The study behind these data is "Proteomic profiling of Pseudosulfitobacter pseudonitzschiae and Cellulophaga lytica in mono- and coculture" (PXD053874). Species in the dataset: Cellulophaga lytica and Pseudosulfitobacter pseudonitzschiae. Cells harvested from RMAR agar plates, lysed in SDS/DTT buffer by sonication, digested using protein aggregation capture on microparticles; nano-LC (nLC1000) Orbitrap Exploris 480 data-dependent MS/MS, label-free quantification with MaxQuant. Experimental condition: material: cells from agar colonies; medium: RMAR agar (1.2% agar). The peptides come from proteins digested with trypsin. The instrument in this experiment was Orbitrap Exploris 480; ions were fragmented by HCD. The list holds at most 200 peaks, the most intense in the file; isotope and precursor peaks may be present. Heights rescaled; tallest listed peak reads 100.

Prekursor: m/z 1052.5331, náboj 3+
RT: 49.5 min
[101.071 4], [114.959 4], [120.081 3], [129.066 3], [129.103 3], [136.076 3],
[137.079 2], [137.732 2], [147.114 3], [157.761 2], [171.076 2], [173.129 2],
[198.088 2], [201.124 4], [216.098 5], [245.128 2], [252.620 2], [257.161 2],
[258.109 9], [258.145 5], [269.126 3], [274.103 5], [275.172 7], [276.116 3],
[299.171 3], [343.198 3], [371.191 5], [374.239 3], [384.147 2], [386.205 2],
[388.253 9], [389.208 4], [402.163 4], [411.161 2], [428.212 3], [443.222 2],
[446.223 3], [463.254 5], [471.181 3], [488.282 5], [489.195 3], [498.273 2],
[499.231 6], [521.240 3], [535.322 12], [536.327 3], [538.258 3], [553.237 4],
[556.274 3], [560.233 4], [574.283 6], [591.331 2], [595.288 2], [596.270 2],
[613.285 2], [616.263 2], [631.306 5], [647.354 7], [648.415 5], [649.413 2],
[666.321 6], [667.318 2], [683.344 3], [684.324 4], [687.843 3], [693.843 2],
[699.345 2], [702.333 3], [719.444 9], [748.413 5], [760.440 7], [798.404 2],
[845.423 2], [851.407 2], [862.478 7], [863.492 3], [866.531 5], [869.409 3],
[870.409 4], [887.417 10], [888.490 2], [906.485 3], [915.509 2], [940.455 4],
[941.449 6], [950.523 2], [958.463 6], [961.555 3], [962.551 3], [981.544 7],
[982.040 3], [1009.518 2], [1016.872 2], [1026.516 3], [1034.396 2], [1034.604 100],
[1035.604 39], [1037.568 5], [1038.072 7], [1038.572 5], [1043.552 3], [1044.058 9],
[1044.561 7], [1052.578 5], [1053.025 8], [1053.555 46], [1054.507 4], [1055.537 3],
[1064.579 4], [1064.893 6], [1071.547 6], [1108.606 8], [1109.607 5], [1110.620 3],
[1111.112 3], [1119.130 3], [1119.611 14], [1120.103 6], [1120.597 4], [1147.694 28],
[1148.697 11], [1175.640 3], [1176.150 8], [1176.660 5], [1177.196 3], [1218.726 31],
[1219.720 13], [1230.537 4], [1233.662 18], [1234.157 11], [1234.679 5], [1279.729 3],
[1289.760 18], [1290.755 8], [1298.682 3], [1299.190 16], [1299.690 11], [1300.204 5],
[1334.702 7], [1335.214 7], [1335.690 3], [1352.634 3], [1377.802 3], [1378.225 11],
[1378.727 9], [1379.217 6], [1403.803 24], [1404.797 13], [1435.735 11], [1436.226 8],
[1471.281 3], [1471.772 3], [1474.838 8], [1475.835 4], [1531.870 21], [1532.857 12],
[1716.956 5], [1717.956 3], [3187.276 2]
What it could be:
1. GASADSAMDLYLRPETAQGIFVNFLNVQK 90%
Formula: C140H219N37O44S
Error: +0.5 ppm
Protein: Glycine--tRNA ligase (glyQS, F0RFH7)
Protein positions: 204-232
Precursor neutral mass: 3154.577 Da
Cleavage: one end was not made by the enzyme
Order not shown by the fragments: G1-A2, A4-D5, M8-D9, L10-Y11, L12-I20, N23-L25
Peaks accounted for: 101.071 a2, 120.081 immonium F, 129.066 b2, 129.103 y1-H2O, 136.076 immonium Y, 147.114 y1, 198.088 b3-H2O, 216.098 b3, 257.161 y2-H2O, 258.145 y2-NH3, 269.126 b4-H2O, 275.172 y2, 374.239 y3, 384.147 b5-H2O, 402.163 b5, 471.181 b6-H2O, 488.282 y4, 489.195 b6, 560.233 b7, 862.478 y7, 961.555 y8, 962.551 y8 isotope, 1037.568 y18++, 1038.072 y18++ isotope, 1038.572 y18++ 2nd isotope, 1108.606 y9, 1109.607 y9 isotope, 1110.620 y9 2nd isotope, 1175.640 y20++, 1176.150 y20++ isotope, 1176.660 y20++ 2nd isotope, 1298.682 y22++